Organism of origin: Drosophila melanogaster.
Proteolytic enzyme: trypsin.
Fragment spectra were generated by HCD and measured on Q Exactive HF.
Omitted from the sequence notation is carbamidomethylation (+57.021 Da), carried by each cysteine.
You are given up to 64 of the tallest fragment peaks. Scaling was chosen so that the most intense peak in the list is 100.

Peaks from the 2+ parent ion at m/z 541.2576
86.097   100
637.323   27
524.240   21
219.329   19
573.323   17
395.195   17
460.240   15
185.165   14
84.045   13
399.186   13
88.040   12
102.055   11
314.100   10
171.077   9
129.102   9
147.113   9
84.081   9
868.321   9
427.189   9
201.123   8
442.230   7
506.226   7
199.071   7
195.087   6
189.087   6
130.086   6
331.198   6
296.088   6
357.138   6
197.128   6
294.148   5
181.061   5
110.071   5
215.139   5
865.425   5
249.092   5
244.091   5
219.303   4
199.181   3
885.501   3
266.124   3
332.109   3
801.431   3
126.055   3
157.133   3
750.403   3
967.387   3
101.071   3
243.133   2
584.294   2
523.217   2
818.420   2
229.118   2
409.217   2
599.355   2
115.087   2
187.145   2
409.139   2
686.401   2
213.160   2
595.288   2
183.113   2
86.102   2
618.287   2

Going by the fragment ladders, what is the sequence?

For the precursor at m/z 541.2576 in charge state 2+, the neutral mass is 1080.501 Da.

y series, C-terminal end first, starting from the mass of water plus a proton (19.018):
y1 147.113: +128.095 = K
y2 294.148: +147.035 = M(+15.99)
y3 395.195: +101.047 = T
y4 524.240: +129.045 = E
y5 637.323: +113.083 = L/I
y6 750.403: +113.080 = L/I
y7 865.425: +115.022 = D
Step from the final y ion to the whole peptide (MH+): 216.08 = possibly D + T, or E + S (order not shown)

Reading, N- to C-terminus: [216.08 Da]DLLETM(ox)K (unresolved stretches are given as masses). Each L may be isoleucine.

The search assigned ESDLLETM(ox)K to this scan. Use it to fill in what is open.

Gap 216.08 -> ES (216.075)
Its calculated mass is 1080.501 Da, and the precursor gives 1080.501.

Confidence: 99%
Labelled peaks: {"147.113": "y1", "294.148": "y2", "395.195": "y3", "524.240": "y4", "637.323": "y5", "750.403": "y6", "865.425": "y7", "332.109": "b3", "129.102": "y1-H2O", "130.086": "y1-NH3", "331.198": "y3-CH4SO", "460.240": "y4-CH4SO", "506.226": "y4-H2O", "573.323": "y5-CH4SO", "801.431": "y7-CH4SO", "199.071": "b2-H2O", "314.100": "b3-H2O", "427.189": "b4-H2O", "102.055": "a1", "189.087": "a2", "201.123": "int DL-CO", "215.139": "int LE-CO", "229.118": "int DL", "243.133": "int LE", "249.092": "int TM(ox)", "84.045": "Imm-E-H2O", "84.081": "Imm-K-NH3", "86.097": "Imm-L/I", "88.040": "Imm-D"}